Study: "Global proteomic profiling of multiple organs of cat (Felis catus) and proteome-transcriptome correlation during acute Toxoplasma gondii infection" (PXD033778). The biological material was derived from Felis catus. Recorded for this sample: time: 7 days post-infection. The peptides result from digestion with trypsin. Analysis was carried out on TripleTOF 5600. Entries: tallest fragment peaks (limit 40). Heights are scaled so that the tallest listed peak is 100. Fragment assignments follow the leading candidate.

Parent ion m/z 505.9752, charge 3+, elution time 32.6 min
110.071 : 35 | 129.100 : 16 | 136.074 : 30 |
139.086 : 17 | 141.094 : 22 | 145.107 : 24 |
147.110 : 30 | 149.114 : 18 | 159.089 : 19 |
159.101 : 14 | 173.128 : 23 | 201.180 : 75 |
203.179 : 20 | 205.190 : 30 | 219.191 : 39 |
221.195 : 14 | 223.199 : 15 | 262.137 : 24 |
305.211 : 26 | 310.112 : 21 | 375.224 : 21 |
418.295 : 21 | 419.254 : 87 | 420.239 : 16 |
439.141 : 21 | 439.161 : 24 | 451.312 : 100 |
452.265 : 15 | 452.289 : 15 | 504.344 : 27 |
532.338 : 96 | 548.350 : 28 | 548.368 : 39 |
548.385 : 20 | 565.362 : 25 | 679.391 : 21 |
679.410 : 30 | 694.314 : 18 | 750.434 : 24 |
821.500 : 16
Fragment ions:
y1 +K[+304.2054] 451.312
y2 +P 548.368
b1 +[+304.2054]-N 419.254
b2 +L 532.338
b3 +F 679.410
b4 +A 750.434
y4-NH3++ 375.224
a2 504.344
whole tag 305.211
Best hit: [+304.2054]-NLFAAFPK[+304.2054]
Conf.: 99%
Also possible: nothing close
Mass error: -2.2 ppm
Bonds covered: 6 of 7
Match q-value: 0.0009
Taxon: Felis catus